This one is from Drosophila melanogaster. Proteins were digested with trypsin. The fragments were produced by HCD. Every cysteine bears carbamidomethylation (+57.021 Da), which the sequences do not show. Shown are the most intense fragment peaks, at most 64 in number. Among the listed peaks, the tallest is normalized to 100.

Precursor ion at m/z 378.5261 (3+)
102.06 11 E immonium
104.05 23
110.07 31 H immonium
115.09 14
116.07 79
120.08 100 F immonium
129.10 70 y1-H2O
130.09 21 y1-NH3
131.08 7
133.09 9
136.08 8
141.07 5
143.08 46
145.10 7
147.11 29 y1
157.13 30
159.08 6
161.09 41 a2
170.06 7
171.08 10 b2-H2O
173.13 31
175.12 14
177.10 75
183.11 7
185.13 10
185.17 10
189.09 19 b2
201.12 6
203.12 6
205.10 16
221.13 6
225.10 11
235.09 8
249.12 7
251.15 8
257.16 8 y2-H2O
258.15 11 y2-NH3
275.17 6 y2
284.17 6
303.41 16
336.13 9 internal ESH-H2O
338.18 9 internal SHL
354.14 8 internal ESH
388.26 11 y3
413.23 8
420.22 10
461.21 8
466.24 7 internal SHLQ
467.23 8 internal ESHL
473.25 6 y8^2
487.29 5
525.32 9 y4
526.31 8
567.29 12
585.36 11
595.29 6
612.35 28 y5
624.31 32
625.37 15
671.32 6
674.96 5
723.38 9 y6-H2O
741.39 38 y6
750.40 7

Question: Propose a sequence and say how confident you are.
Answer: {"STGFESHLQK": "confident"}

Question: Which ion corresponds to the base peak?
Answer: m/z 120.08 = F immonium; the immonium ion of phenylalanine.

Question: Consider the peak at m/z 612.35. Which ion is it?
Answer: m/z 612.35 = y5; the last 5 residues (SHLQK), charge 1+.

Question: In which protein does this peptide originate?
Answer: IP04554p (Q4QPU9), residues 32 to 41 (shared; other genes: 1).

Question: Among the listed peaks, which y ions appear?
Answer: y1, y2, y3, y4, y5, y6 and y8.